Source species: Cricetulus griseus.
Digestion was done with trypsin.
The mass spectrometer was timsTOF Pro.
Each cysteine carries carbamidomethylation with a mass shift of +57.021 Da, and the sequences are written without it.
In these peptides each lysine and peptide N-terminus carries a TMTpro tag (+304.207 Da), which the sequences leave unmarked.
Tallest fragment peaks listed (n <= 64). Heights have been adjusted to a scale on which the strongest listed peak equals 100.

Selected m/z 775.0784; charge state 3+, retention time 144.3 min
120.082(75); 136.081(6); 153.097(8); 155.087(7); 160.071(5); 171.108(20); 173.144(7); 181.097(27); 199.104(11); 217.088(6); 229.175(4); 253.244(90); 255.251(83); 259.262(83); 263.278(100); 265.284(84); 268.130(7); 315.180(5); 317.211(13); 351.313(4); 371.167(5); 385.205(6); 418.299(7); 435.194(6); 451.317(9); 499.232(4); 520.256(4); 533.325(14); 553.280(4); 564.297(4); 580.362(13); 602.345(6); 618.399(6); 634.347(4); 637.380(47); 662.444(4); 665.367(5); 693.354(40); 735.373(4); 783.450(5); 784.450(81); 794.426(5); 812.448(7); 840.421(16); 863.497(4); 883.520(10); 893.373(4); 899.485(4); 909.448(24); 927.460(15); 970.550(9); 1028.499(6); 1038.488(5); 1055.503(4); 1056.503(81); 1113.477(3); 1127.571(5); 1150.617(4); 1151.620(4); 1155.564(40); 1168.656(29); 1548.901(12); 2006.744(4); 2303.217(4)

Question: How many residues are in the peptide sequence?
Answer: It contains 15 residues.

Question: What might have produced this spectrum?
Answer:
1) IDCFSEVPTSVFGEK (prob. 99%)

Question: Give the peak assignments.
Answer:
451.317: y1 +K
580.362: y2 +E
637.380: y3 +G
784.450: y4 +F
883.520: y5 +V
970.550: y6 +S
1168.656: y8 +PT
418.299: b1 +I
533.325: b2 +D
693.354: b3 +C
840.421: b4 +F
927.460: b5 +S
1056.503: b6 +E
1155.564: b7 +V
1151.620: y8-NH3
909.448: b5-H2O
1038.488: b6-H2O
665.367: a3
1028.499: a6
1127.571: a7
385.205: internal-VPTS
120.082: Imm-F